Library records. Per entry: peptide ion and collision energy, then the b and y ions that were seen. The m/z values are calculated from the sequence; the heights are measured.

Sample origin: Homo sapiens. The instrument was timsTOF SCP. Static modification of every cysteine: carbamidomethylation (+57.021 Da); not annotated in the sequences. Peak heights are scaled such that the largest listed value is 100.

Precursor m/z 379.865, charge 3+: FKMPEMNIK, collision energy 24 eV
495.759 : 100.0% "y8(2+)"
407.211 : 95.9% "b3"
731.376 : 78.7% "y6"
504.264 : 68.0% "b4"
862.416 : 59.0% "y7"
505.280 : 51.7% "y4"
634.323 : 45.1% "y5"
374.240 : 44.3% "y3"
276.171 : 32.8% "b2"
764.347 : 24.6% "b6"

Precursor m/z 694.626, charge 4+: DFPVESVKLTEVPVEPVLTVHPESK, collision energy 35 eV
553.814 : 100.0% "y10(2+)"
363.187 : 51.9% "y3"
716.396 : 49.4% "y13(2+)"
1009.568 : 49.4% "y9"
774.367 : 46.4% "b7"
880.975 : 42.3% "y16(2+)"
263.103 : 40.2% "b2"
588.266 : 39.3% "b5"
696.367 : 37.2% "y6"
508.277 : 36.0% "b9(2+)"
505.287 : 35.2% "y9(2+)"
797.415 : 33.9% "y7"
1001.565 : 33.9% "y18(2+)"
455.753 : 32.6% "y8(2+)"
618.335 : 32.2% "y11(2+)"
234.145 : 27.2% "y2"
667.869 : 26.4% "y12(2+)"
460.240 : 26.0% "y4"
910.499 : 24.7% "y8"
835.438 : 20.9% "b15(2+)"
1106.620 : 20.1% "y10"
1334.731 : 8.8% "y12"
597.299 : 4.6% "y5"
299.153 : 3.8% "y5(2+)"

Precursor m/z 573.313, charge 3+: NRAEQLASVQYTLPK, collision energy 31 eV
599.290 : 100.0% "b5"
356.690 : 26.4% "b6(2+)"
458.297 : 22.7% "y4"
712.374 : 21.8% "b6"
749.419 : 21.6% "y6"
342.188 : 19.4% "b3"
935.520 : 17.5% "y8"
244.166 : 16.8% "y2"
271.151 : 16.3% "b2"
300.148 : 16.1% "b5(2+)"
783.411 : 15.5% "b7"
424.747 : 15.3% "y7(2+)"
311.184 : 14.5% "y5(2+)"
471.231 : 13.8% "b4"
621.361 : 13.0% "y5"
724.393 : 12.3% "y13(2+)"
802.444 : 12.2% "y14(2+)"
435.725 : 11.9% "b8(2+)"
848.488 : 10.7% "y7"
392.209 : 8.9% "b7(2+)"
357.250 : 6.8% "y3"
870.443 : 6.8% "b8"
1006.557 : 6.3% "y9"
1247.699 : 5.7% "y11"
969.511 : 4.0% "b9"
1097.570 : 3.3% "b10"
485.259 : 2.5% "b9(2+)"

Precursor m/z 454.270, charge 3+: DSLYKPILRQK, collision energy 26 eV
523.329 : 100.0% "y8(2+)"
579.872 : 53.1% "y9(2+)"
441.798 : 45.1% "y7(2+)"
203.066 : 43.8% "b2"
377.750 : 43.8% "y6(2+)"
754.493 : 43.8% "y6"
544.357 : 37.5% "y4"
607.309 : 32.3% "b5"
623.388 : 32.3% "y10(2+)"
704.361 : 30.6% "b6"
657.441 : 27.8% "y5"
431.272 : 26.4% "y3"

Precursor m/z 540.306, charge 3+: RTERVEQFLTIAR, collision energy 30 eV
573.372 : 100.0% "y5"
616.859 : 75.2% "y10(2+)"
386.209 : 72.7% "b6(2+)"
630.838 : 68.0% "b10(2+)"
321.688 : 66.5% "b5(2+)"
580.315 : 61.3% "b9(2+)"
687.380 : 56.7% "b11(2+)"
387.199 : 47.9% "b3"
722.899 : 40.7% "b12(2+)"
460.288 : 37.1% "y4"
543.300 : 32.0% "b4"
720.440 : 30.4% "y6"
731.904 : 29.9% "y12(2+)"
359.240 : 25.8% "y3"
977.541 : 11.9% "y8"

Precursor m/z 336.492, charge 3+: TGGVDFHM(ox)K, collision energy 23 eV
396.689 : 100.0% "y6(2+)"
294.148 : 52.0% "y2"
578.276 : 42.0% "y4"
693.302 : 38.7% "y5"
431.207 : 33.7% "y3"

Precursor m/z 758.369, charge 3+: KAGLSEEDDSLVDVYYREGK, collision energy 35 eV
515.254 : 100.0% "y8(2+)"
622.804 : 96.4% "b12(2+)"
1032.448 : 95.5% "b10"
516.728 : 94.5% "b10(2+)"
1128.568 : 88.2% "y9"
815.405 : 70.0% "y6"
1145.532 : 41.8% "b11"

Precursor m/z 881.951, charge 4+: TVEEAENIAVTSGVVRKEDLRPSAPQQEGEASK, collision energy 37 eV
957.452 : 100.0% "b9"
620.289 : 75.0% "y6"
459.209 : 45.7% "b4"
773.331 : 42.8% "b7"
886.415 : 37.9% "b8"
1497.766 : 24.3% "y14"

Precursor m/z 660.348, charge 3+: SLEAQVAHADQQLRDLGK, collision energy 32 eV
676.357 : 100.0% "y12(2+)"
789.921 : 80.8% "y14(2+)"
401.203 : 61.5% "b4"
575.778 : 52.6% "b11(2+)"
317.218 : 50.9% "y3"
479.277 : 50.4% "y8(2+)"
831.913 : 50.0% "b15(2+)"
836.426 : 46.1% "b8"
572.309 : 45.7% "y10(2+)"
889.961 : 44.4% "y16(2+)"
725.892 : 38.5% "y13(2+)"
1143.612 : 38.5% "y10"
916.966 : 32.1% "b17(2+)"
640.839 : 31.2% "y11(2+)"
536.791 : 30.3% "y9(2+)"
825.440 : 29.1% "y15(2+)"
588.346 : 25.6% "y5"
330.166 : 25.2% "b3"
829.489 : 23.5% "y7"
1022.490 : 21.4% "b10"
628.330 : 20.1% "b6"
529.262 : 18.8% "b5"
699.367 : 15.8% "b7"
701.430 : 15.4% "y6"
888.455 : 8.5% "b16(2+)"
957.548 : 8.1% "y8"

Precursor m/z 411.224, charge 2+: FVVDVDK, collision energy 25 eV
575.304 : 100.0% "y5"
476.235 : 60.1% "y4"
560.308 : 50.0% "b5"
361.208 : 35.4% "y3"
262.140 : 33.3% "y2"
674.372 : 26.7% "y6"

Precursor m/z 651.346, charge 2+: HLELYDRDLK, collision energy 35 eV
493.277 : 100.0% "b4"
380.193 : 91.7% "b3"
1051.542 : 85.4% "y8"
922.499 : 75.0% "y7"
1042.495 : 64.6% "b8"
260.197 : 61.8% "y2"
771.367 : 59.7% "b6"
809.415 : 56.9% "y6"
531.325 : 52.8% "y4"
646.352 : 41.0% "y5"
1164.626 : 17.4% "y9"

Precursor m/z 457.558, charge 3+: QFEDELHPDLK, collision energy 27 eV
375.224 : 100.0% "y3"
609.336 : 96.2% "y5"
548.269 : 84.1% "y9(2+)"
472.277 : 82.0% "y4"
483.748 : 79.8% "y8(2+)"
361.713 : 62.8% "y6(2+)"
260.197 : 51.4% "y2"
851.462 : 50.8% "y7"
450.198 : 37.7% "b7(2+)"
966.489 : 37.2% "y8"
722.420 : 33.9% "y6"
405.177 : 32.8% "b3"